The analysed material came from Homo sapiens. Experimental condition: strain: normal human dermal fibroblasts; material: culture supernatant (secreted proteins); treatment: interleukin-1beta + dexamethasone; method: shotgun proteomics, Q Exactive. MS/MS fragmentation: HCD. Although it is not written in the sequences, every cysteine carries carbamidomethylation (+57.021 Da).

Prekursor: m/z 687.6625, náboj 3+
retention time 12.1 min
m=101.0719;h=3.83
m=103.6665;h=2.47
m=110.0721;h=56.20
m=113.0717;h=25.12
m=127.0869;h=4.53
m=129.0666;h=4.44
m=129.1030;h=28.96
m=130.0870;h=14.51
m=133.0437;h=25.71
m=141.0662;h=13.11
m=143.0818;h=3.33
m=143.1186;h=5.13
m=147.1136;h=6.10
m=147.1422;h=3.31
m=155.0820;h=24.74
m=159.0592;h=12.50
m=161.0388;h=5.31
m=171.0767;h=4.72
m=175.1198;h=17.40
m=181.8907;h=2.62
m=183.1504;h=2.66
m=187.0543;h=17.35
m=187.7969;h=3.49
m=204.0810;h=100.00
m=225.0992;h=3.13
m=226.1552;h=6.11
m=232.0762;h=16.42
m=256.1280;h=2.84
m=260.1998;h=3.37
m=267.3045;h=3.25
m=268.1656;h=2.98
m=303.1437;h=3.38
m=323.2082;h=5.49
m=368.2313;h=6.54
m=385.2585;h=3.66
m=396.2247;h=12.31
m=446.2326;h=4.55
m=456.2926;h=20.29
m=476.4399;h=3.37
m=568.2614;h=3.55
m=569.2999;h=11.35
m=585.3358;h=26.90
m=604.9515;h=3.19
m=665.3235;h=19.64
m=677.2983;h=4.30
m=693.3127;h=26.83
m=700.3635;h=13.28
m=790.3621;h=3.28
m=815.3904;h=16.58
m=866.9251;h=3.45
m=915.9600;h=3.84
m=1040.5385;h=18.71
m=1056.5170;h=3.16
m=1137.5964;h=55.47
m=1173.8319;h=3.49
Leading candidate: CAPGLQCHPPKDDEAPLR
Assignment confidence: near certain
Formula: C86H137N27O28S2 | Calculated mass: 2059.9568 Da | Protein match: Insulin-like growth factor-binding protein 6 (IGFBP6, P24592) | Residues: 78-95 | Protein's organism: Homo sapiens | Precursor neutral mass: 2059.966 Da | Residues the ladder does not order: C1-A2, G4-H8, P10-K11, P16-L17
Fragment annotation:
- 101.0719: imm. Q
- 110.0721: imm. H
- 127.0869: internal-PG-CO
- 133.0437: a1
- 155.0820: internal-PG
- 175.1198: y1
- 204.0810: a2
- 226.1552: internal-PK
- 232.0762: b2
- 268.1656: internal-PGL
- 323.2082: internal-PPK
- 368.2313: y3-NH3
- 385.2585: y3
- 396.2247: internal-PGLQ
- 456.2926: y4
- 569.2999: y10²⁺
- 585.3358: y5
- 693.3127: internal-PGLQCH
- 700.3635: y6
- 815.3904: y7
- 866.9251: y15²⁺
- 1040.5385: y9
- 1137.5964: y10